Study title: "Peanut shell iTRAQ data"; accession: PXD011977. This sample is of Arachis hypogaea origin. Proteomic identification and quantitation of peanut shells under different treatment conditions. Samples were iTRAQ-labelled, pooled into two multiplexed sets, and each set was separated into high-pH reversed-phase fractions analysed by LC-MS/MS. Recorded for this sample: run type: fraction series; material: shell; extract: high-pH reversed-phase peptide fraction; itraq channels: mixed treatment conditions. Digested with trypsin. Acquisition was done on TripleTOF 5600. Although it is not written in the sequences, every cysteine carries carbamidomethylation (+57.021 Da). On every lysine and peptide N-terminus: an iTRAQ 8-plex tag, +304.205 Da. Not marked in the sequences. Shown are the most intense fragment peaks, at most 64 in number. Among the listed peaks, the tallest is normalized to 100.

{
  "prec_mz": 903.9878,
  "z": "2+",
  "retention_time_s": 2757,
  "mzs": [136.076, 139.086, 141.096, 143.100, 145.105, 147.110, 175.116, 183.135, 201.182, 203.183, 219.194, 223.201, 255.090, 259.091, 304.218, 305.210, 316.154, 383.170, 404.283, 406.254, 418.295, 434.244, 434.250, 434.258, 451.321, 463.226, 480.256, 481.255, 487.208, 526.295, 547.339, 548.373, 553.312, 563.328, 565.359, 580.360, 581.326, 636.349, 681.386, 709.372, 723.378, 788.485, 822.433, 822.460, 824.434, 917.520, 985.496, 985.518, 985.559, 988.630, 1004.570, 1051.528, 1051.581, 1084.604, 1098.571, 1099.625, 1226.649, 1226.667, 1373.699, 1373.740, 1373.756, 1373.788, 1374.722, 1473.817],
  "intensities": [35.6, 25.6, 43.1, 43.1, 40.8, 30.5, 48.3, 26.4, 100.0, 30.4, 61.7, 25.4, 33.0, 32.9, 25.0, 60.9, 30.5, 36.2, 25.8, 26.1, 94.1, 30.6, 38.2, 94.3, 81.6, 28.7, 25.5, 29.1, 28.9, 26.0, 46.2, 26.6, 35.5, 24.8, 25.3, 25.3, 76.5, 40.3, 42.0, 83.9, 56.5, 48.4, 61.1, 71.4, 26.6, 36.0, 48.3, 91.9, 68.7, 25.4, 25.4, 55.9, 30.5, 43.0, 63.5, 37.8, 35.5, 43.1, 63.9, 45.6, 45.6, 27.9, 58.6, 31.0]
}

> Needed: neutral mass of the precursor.
Neutral mass = 2 × (m/z − 1.00728) = 1805.961 Da.

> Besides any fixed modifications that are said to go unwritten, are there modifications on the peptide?
No modification to report.

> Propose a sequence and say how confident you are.
EFQLYVSGVFTGR (confidence 99%)

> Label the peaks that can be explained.
136.076 Y immonium, 175.116 y1, 305.210 intact tag, 406.254 a1, 434.258 b1, 463.226 y4-NH3, 480.256 y4, 581.326 b2, 636.349 y6, 681.386 a3, 709.372 b3, 723.378 y7, 822.460 b4, 985.518 b5, 1084.604 b6, 1226.649 y11, 1373.740 y12